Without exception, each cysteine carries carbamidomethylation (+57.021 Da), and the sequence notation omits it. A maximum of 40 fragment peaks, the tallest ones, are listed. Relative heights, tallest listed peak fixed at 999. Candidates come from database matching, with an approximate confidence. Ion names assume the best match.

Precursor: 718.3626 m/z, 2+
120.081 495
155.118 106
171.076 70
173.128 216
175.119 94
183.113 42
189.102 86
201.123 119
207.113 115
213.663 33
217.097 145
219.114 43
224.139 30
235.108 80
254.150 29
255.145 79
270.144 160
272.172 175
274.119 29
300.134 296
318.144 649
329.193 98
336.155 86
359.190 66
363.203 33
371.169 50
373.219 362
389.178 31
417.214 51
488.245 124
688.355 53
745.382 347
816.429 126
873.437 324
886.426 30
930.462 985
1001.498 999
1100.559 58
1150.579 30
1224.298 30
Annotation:
175.119  y1 +R
272.172  y2 +P
373.219  y3 +T
488.245  y4 +D
688.355  y6 +SI
745.382  y7 +G
816.429  y8 +A
873.437  y9 +G
930.462  y10 +G
1001.498  y11 +A
1100.559  y12 +V
235.108  b2 +FS
336.155  b3 +T
255.145  y2-NH3
217.097  b2-H2O
318.144  b3-H2O
417.214  b4-H2O
207.113  a2
173.128  int(TV-CO)
183.113  int(TV-H2O)
201.123  int(TV)
359.190  int(STVA)
120.081  imm. F
Peptide: FSTVAGGAGSIDTPR (99%)
Modified residues: none
Molecular formula: C61H98N18O22
Calculated mass: 1434.7103 Da
Precursor mass error: +0.2 ppm
Explained intensity: 83%
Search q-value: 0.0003
Order not fixed by the main ion series: F1-S2, S10-I11

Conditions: Enzyme used for proteolysis: trypsin. Measured on Q Exactive. Fragment peaks have been charge-reduced to 1+ wherever their charge could be determined.